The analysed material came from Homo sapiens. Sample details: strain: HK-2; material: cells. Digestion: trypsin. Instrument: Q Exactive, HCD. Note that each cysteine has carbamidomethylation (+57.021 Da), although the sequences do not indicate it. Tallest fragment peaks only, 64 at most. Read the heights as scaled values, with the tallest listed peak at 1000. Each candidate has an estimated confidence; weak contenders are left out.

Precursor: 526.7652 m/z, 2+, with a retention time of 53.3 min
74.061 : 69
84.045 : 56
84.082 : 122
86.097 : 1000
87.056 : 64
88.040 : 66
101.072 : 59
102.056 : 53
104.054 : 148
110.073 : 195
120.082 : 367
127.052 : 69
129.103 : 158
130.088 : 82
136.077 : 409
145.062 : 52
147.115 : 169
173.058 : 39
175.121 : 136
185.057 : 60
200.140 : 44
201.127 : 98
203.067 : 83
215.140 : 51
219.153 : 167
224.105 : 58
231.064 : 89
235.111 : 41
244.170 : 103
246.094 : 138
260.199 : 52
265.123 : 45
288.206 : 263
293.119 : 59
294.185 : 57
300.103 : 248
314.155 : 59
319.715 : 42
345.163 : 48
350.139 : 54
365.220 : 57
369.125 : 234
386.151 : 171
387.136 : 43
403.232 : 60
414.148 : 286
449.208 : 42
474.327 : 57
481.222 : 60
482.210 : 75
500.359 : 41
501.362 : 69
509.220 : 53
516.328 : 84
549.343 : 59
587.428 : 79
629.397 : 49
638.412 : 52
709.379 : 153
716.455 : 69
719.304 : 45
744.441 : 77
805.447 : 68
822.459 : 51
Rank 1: DDLCALAFK
Probability: 0.99
Modified residues: only the fixed ones
Precursor error: +14.3 ppm
Backbone bonds with an ion: 6 of 8
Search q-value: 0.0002
Organism: Homo sapiens
Residues the ladder does not order: A5-L6
Fragment annotation: 84.082 (imm. K-NH3); 86.097 (imm. L/I); 88.040 (a1); 120.082 (imm. F); 129.103 (y1-H2O); 130.088 (y1-NH3); 147.115 (y1); 203.067 (a2); 231.064 (b2); 294.185 (y2); 345.163 (internal LCA); 365.220 (y3); 549.343 (y5); 709.379 (y6); 805.447 (y7-NH3); 822.459 (y7)